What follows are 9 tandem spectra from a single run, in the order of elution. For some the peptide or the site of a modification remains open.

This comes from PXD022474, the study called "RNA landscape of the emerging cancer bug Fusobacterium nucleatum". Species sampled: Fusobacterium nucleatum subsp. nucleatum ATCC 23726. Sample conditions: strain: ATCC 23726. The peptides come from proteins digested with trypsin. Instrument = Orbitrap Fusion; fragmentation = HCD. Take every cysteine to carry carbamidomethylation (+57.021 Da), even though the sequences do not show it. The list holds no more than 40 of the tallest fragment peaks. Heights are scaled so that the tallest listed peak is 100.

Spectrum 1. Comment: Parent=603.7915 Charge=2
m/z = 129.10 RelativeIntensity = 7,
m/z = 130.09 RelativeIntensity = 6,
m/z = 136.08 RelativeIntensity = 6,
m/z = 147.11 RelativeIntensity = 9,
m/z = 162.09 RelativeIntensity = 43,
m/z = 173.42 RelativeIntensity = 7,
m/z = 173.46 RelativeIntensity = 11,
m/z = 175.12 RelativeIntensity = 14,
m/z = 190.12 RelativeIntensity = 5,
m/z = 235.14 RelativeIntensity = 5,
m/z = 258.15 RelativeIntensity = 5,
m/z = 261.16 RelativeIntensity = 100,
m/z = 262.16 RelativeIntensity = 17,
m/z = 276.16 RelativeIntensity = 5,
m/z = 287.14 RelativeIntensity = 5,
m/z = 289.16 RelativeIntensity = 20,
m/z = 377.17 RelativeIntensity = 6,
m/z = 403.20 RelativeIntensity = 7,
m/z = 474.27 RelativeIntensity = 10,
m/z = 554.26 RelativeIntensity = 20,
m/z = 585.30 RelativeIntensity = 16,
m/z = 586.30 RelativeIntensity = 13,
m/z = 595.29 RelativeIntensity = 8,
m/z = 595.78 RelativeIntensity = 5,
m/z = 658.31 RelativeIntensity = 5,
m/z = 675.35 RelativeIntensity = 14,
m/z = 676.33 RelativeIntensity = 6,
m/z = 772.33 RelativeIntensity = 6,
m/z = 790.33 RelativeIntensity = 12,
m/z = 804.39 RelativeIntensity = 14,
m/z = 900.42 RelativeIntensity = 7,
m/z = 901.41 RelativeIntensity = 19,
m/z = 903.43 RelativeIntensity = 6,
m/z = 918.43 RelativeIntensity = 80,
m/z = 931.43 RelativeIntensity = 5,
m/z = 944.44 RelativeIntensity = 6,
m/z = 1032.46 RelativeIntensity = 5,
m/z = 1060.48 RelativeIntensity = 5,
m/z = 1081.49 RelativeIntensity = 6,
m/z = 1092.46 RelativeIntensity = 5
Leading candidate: (+26.02)-VYNENREEK
Confidence: 0.35
Peak annotations: 261.16 (a2); 918.43 (y7); 289.16 (b2); 901.41 (y7-NH3); 804.39 (y6); 675.35 (y5); 147.11 (y1); 595.29 (parent-NH3++); 129.10 (y1-H2O); 403.20 (b3); 900.42 (y7-H2O); 136.08 (imm. Y); 1081.49 (y8); 903.43 (a7); 130.09 (y1-NH3); 1060.48 (b8); 276.16 (y2); 931.43 (b7); 258.15 (y2-H2O)

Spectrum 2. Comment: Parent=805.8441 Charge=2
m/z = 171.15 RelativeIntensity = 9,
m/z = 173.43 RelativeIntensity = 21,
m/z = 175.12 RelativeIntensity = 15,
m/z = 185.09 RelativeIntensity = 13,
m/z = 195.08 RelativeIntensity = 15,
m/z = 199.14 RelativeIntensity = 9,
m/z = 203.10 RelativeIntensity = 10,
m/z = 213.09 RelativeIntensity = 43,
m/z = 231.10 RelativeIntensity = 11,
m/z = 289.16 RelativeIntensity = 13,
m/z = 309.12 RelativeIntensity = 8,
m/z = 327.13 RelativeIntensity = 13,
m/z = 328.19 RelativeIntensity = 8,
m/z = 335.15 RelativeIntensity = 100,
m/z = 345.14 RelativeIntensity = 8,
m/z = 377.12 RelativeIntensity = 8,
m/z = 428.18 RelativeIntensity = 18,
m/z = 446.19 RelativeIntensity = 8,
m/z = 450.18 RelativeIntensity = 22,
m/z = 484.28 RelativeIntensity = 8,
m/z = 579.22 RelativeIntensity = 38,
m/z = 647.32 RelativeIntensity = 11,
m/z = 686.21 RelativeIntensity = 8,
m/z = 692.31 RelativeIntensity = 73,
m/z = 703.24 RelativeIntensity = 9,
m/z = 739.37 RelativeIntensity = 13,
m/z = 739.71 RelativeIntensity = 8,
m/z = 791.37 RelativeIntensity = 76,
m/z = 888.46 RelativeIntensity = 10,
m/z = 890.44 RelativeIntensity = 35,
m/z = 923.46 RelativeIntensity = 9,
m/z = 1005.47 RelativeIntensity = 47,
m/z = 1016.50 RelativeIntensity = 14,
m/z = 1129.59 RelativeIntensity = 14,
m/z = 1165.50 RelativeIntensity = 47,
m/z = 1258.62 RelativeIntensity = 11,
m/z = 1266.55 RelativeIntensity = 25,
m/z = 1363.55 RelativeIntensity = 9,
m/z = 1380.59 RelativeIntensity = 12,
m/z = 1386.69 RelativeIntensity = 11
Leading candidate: (+42.01)-TSNTCDVVLEDCR
Confidence: 0.85
Modifications: acetylation on the N-terminus; Intensity explained: 77%
Peak annotations: 335.15 (y2); 791.37 (y6); 692.31 (y5); 1005.47 (y8); 1165.50 (y9); 213.09 (b2-H2O); 579.22 (y4); 890.44 (y7); 1266.55 (y10); 450.18 (y3); 428.18 (b4-H2O); 175.12 (y1); 327.13 (b3-H2O); 1380.59 (y11); 231.10 (b2); 203.10 (a2); 703.24 (b6-H2O); 171.15 (VV-CO internal); 199.14 (VV internal); 1363.55 (y11-NH3); 446.19 (b4); 377.12 (TCD internal); 345.14 (b3)

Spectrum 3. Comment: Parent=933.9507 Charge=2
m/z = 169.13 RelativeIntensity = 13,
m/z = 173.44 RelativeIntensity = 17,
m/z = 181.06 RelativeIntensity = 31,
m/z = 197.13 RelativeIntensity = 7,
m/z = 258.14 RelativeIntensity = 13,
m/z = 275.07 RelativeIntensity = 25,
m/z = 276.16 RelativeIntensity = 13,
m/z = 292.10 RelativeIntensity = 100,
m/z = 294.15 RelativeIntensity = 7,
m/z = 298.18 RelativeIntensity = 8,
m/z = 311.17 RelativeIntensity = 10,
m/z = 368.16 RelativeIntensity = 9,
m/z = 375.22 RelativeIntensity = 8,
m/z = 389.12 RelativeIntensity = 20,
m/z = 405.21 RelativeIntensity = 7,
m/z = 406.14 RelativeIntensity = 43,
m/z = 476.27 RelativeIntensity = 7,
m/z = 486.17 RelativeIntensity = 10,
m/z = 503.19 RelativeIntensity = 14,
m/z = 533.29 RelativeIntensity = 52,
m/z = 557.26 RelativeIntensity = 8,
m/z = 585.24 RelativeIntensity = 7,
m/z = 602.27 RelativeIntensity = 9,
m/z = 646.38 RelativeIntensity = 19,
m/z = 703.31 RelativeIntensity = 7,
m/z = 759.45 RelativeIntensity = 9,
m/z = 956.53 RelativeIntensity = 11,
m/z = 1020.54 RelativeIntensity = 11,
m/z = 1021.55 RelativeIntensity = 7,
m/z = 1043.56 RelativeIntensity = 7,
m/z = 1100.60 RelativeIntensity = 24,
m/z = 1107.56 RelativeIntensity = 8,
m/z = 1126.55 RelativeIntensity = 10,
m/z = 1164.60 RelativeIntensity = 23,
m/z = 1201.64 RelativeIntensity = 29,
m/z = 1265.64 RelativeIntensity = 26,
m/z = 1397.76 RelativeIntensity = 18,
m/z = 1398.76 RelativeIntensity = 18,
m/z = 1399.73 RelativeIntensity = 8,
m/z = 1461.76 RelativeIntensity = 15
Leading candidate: M(+31.99)QNPVTGSGGM(+15.99)LIGTVEK
Confidence: 0.90
Modifications: dioxidation on M1 and oxidation on M11; Intensity explained: 81%
Peak annotations: 292.10 (b2); 533.29 (y5); 406.14 (b3); 1201.64 (y13-CH4SO); 1265.64 (y13); 275.07 (b2-NH3); 1100.60 (y12-CH4SO); 1164.60 (y12); 389.12 (b3-NH3); 646.38 (y6); 1398.76 (y15-CH4SO iso1); 1397.76 (y15-CH4SO); 1461.76 (y15); 503.19 (b4); 276.16 (y2); 169.13 (PV-CO internal); 258.14 (y2-H2O); 1020.54 (y10); 311.17 (NPV internal); 486.17 (b4-NH3); 602.27 (b5); 1107.56 (y11); 375.22 (y3); 298.18 (PVT internal); 197.13 (PV internal); 585.24 (b5-NH3); 476.27 (y4); 703.31 (b6)

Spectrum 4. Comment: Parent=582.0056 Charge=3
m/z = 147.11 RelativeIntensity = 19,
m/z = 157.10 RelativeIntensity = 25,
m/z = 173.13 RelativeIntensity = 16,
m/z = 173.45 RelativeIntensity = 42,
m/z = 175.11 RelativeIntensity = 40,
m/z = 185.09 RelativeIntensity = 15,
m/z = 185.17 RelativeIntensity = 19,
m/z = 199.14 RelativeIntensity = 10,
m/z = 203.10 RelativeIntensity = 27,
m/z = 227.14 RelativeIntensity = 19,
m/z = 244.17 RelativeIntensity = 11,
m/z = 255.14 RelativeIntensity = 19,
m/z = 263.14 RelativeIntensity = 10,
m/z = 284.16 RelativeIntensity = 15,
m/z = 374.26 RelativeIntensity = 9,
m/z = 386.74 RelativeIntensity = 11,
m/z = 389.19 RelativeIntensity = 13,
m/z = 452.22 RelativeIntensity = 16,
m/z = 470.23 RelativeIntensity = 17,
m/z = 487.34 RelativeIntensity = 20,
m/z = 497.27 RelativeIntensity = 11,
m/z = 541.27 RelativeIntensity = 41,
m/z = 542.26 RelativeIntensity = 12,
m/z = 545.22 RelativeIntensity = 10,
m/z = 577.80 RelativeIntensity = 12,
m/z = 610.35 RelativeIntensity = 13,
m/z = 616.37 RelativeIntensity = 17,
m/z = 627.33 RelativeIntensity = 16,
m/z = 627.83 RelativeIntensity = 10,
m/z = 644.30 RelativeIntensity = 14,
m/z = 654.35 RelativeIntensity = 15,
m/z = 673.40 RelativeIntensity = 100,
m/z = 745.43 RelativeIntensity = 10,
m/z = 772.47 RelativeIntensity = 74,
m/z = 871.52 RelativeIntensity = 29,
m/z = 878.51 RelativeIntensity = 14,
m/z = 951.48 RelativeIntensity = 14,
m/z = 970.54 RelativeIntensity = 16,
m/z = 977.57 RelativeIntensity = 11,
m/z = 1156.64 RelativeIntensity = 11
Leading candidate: (+26.02)-LDGSAALLVNKDVFKK
Confidence: 0.90
Modifications: an acetaldehyde adduct on the N-terminus; Intensity explained: 36%
Peak annotations: 673.40 (y12++); 541.27 (b6); 147.11 (y1); 255.14 (b2); 227.14 (a2); 470.23 (b5); 452.22 (b5-H2O); 284.16 (a3); 654.35 (b7); 878.51 (y7); 977.57 (y8); 745.43 (y14++)

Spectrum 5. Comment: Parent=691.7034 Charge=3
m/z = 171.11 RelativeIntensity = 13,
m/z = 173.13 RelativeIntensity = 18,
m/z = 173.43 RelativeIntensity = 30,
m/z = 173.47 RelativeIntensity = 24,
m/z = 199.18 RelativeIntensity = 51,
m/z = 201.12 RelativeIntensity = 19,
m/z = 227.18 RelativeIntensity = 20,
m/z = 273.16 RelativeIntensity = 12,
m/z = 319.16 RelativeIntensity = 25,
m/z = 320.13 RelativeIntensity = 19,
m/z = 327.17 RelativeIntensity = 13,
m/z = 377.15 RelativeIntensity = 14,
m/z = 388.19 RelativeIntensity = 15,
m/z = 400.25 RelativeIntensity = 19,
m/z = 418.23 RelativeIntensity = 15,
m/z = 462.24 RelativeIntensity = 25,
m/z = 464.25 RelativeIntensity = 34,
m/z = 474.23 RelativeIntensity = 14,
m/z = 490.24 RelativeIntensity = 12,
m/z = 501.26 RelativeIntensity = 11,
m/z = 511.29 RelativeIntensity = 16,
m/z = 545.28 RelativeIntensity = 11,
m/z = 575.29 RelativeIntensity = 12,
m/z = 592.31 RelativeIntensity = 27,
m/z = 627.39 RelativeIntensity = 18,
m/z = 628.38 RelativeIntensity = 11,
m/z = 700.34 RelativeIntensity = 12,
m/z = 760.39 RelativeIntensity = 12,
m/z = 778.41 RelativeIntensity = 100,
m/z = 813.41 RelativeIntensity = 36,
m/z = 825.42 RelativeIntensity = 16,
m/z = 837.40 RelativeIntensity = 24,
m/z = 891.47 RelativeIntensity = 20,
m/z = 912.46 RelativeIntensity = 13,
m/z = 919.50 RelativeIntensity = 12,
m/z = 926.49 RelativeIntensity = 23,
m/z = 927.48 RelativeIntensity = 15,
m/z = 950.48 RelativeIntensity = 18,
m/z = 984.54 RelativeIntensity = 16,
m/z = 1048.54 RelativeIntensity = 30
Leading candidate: LINDKNN(+0.98)IVEEVVQGM(+15.99)IK
Confidence: 0.50
Close rivals: LINDKN(+0.98)NIVEEVVQGM(+15.99)IK [0.20]; LIN(+0.98)DKNNIVEEVVQGM(+15.99)IK [0.15]
Positional isomers that this scan does not fully resolve.
Peak annotations (first sequence): 199.18 (a2); 813.41 (b7); 464.25 (y4); 1048.54 (y9); 592.31 (y5); 926.49 (b8); 227.18 (b2); 400.25 (y4-CH4SO); 627.39 (y6-CH4SO); 984.54 (y9-CH4SO); 825.42 (b15-NH3++); 919.50 (y8); 575.29 (y5-NH3)

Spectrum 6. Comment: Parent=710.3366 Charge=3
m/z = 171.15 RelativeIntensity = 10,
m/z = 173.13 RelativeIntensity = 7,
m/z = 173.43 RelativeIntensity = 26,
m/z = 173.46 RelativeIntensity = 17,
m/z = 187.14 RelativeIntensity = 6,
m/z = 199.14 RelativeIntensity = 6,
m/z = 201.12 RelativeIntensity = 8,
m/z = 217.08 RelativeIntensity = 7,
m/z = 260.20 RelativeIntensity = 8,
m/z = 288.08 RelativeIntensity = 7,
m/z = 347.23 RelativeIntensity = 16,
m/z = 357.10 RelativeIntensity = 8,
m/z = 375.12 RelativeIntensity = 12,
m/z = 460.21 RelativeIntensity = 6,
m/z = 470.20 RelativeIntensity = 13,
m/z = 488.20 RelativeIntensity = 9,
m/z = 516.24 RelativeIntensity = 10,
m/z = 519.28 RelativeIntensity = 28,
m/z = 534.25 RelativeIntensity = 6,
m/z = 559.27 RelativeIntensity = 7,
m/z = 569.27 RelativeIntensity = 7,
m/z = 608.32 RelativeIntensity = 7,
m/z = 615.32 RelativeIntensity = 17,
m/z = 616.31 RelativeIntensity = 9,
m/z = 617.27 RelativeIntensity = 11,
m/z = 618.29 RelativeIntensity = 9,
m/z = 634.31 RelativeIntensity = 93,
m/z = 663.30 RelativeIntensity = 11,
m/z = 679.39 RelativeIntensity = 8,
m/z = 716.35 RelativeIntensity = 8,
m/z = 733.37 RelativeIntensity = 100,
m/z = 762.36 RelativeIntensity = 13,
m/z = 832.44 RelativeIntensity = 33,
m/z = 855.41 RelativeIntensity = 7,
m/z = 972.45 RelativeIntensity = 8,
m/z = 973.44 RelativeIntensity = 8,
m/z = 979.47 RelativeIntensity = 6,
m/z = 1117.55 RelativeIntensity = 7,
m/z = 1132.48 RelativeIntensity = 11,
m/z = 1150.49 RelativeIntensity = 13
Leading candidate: FDGTIEVTDDGFVVN(+0.98)GDSIK
Confidence: 0.98
Modifications: deamidation on N15; Intensity explained: 67%
Peak annotations: 733.37 (y7); 634.31 (y6); 832.44 (y8); 519.28 (y5); 347.23 (y3); 1150.49 (b11); 762.36 (b7); 663.30 (b6); 617.27 (y6-NH3); 1132.48 (b11-H2O); 171.15 (VV-CO internal); 516.24 (b5-H2O); 716.35 (y7-NH3); 260.20 (y2); 201.12 (VT internal); 173.13 (VT-CO internal); 217.08 (TD internal); 288.08 (DDG internal); 199.14 (VV internal); 534.25 (b5)

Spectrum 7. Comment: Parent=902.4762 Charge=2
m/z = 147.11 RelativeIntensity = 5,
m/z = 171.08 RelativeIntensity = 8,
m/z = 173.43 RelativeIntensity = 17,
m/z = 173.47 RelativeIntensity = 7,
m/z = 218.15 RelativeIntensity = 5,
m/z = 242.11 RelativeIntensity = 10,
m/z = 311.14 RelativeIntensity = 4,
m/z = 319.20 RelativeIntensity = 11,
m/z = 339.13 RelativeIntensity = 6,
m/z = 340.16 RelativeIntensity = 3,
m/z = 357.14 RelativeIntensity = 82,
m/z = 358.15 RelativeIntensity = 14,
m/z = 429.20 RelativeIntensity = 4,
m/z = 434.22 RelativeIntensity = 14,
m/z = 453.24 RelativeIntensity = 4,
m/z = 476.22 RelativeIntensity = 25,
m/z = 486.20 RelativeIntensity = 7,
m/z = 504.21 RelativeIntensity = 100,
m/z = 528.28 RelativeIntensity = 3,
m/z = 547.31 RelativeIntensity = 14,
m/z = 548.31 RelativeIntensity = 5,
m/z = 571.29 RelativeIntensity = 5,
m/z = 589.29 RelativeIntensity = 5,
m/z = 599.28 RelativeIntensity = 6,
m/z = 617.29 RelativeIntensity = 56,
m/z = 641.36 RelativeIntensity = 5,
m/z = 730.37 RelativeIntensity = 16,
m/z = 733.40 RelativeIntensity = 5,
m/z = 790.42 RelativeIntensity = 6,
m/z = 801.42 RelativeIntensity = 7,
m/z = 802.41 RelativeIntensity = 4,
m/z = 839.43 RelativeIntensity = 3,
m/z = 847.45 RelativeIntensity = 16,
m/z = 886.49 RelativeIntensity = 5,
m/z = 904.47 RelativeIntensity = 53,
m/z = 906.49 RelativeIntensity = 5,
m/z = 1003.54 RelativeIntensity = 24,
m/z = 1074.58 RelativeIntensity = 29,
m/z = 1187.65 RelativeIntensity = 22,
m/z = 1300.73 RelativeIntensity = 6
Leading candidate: (+26.02)-SGADFIIAVGGGSVIDTAK
Confidence: 0.90
Modifications: an acetaldehyde adduct on the N-terminus; Intensity explained: 85%
Peak annotations: 504.21 (b5); 357.14 (b4); 617.29 (b6); 904.47 (y10); 1074.58 (y12); 476.22 (a5); 1003.54 (y11); 1187.65 (y13); 847.45 (y9); 730.37 (b7); 547.31 (y5); 434.22 (y4); 319.20 (y3); 242.11 (b3); 171.08 (b2); 486.20 (b5-H2O); 801.42 (b8); 790.42 (y8); 599.28 (b6-H2O); 1300.73 (y14); 339.13 (b4-H2O); 147.11 (y1); 733.40 (y7); 218.15 (y2)

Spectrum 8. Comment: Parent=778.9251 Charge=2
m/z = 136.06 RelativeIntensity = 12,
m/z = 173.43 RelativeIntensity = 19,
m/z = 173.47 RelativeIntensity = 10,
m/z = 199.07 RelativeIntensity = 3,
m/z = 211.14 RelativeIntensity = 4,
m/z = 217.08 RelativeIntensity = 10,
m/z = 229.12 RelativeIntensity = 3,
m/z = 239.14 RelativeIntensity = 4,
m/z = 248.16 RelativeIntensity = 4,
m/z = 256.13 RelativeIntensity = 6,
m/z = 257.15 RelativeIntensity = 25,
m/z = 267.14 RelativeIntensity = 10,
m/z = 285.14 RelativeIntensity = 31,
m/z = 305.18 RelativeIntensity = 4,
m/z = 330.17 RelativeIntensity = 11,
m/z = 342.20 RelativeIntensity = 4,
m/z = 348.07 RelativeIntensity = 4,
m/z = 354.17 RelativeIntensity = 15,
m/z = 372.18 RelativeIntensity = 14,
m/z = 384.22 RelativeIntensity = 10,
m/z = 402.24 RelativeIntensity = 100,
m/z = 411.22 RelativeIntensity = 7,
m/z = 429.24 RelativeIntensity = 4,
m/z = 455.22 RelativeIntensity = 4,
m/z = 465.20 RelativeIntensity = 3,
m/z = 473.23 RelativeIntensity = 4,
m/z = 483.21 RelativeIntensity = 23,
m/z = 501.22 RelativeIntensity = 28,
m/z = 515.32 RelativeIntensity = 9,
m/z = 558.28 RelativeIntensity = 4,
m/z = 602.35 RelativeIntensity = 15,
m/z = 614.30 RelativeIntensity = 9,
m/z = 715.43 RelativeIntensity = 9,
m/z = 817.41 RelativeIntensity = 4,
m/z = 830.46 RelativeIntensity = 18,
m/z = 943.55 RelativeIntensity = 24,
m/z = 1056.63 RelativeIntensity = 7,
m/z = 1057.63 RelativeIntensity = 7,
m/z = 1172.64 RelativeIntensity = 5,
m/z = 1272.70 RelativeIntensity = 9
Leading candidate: (+42.01)-LESEIIDISLPGTK
Confidence: 0.85
Modifications: acetylation on the N-terminus; Intensity explained: 83%
Peak annotations: 402.24 (y4); 285.14 (b2); 501.22 (b4); 257.15 (a2); 943.55 (y9); 483.21 (b4-H2O); 830.46 (y8); 354.17 (b3-H2O); 602.35 (y6); 372.18 (b3); 330.17 (SEI internal); 267.14 (b2-H2O); 384.22 (y4-H2O); 217.08 (ES internal); 715.43 (y7); 614.30 (b5); 515.32 (y5); 1272.70 (y12); 1057.63 (y10 iso1); 1056.63 (y10); 256.13 (PGT internal); 305.18 (y3); 211.14 (LP internal); 342.20 (IID internal); 248.16 (y2); 229.12 (ID internal); 199.07 (ES-H2O internal)

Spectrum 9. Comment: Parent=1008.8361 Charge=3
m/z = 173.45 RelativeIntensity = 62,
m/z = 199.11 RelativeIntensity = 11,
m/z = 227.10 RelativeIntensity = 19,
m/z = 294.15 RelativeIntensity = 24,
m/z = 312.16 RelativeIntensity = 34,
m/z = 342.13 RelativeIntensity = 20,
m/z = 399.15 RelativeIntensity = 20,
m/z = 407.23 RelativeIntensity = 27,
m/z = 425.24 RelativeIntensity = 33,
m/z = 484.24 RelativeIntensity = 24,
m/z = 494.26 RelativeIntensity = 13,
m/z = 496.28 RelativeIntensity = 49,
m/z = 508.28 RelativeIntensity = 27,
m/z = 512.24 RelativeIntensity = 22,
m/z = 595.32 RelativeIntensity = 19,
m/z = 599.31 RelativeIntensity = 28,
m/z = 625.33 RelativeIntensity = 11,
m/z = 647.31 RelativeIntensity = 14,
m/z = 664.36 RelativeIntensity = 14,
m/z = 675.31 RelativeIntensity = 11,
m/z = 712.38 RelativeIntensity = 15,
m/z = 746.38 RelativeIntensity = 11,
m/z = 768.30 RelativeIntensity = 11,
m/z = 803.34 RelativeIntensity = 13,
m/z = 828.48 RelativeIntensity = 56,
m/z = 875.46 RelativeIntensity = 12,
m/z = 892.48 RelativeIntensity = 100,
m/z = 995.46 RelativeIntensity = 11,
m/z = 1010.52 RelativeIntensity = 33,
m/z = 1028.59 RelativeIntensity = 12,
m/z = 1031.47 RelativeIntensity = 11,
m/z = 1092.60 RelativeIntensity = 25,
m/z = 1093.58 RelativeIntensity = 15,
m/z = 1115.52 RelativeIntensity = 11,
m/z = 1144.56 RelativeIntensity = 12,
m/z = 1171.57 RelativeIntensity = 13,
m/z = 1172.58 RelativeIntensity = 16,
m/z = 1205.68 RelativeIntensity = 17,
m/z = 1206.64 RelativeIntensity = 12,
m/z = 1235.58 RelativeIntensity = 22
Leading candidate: EEENSTLEVIYPEDGIISIPSTIM(+15.99)TVK via the M+1 peak
Confidence: 0.50
Close rivals: EEEN(+0.98)STLEVIYPEDGIISIPSTIM(+15.99)TVK [0.10]
A deamidated peptide is hard to tell from a heavier isotope of the unmodified one.
Peak annotations (first sequence): 892.48 (y8); 828.48 (y8-CH4SO); 1092.60 (y10); 512.24 (PEDGI internal); 342.13 (PED internal); 399.15 (PEDG internal); 1205.68 (y11); 494.26 (y4); 803.34 (b7); 1028.59 (y10-CH4SO); 875.46 (y8-NH3); 1031.47 (b9)